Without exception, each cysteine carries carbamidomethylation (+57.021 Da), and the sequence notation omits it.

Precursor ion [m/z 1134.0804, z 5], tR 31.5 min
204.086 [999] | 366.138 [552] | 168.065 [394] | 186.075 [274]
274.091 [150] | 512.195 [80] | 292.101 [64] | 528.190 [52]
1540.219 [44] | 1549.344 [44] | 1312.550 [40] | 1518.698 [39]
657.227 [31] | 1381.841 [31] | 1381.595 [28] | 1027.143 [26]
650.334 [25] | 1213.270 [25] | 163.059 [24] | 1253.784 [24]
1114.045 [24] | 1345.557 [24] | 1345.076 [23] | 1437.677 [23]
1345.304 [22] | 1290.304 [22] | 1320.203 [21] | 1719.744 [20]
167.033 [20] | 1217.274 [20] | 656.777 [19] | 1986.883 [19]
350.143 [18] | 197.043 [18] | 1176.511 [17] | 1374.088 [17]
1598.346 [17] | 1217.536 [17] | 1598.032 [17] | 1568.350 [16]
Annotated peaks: no ion series assigned
Best candidate: unknown
Measured neutral mass: 5665.366 Da

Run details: The sample was digested using trypsin. Fragmented using HCD.